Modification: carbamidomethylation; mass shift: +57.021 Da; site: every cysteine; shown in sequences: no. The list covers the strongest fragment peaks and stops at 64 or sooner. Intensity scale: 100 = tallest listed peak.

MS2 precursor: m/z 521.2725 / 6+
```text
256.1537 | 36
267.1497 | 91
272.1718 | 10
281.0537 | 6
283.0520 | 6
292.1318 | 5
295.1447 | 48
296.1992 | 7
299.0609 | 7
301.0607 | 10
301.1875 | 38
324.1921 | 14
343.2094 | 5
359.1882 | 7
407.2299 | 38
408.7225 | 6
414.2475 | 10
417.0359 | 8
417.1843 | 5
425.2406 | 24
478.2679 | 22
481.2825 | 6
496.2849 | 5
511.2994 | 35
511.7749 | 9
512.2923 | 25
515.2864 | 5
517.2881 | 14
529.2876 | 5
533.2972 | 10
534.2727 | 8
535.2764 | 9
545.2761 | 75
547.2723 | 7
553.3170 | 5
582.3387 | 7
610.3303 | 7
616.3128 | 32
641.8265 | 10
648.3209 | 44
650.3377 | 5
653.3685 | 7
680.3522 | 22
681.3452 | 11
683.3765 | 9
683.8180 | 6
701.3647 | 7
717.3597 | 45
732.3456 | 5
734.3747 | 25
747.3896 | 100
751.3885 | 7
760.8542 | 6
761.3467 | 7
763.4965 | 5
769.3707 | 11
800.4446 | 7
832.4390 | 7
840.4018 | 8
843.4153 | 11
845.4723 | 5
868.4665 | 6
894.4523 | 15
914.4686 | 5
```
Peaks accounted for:
y2	272.1718
y3	343.2094
y4	414.2475
y5	511.2994
y5(2+)	256.1537
y6	582.3387
y7	683.3765
y23(3+)	747.3896
b13(2+)	650.3377
b15(2+)	734.3747
b17(2+)	832.4390
b19-H2O(2+)	894.4523
Proposed sequence: GQGPETTIVHHAAPAPVAASVGVEYTAPAAPR
Posterior probability: 90%
Runners-up: none
Formula: C138H216N40O43
Calculated monoisotopic mass: 3121.5945 Da
Cleavages seen: 10 of 31
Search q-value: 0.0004
Organism: Myxococcus xanthus
Measured neutral mass: 3121.591 Da
Residues whose order the peaks leave open: G1-V9, H10-A13, P14-A15, P16-V17, A18-Y25, P31-R32

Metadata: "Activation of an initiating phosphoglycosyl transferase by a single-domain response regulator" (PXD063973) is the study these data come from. The material is from Myxococcus xanthus DK 1622. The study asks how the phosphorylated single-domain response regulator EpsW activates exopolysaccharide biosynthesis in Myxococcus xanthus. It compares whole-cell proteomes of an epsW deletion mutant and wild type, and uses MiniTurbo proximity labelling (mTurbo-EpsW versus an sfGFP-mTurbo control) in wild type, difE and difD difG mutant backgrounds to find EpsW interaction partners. Experimental condition: strain: DK1622 background; material: cells. Digested with trypsin. These are HCD spectra acquired on Orbitrap Exploris 480.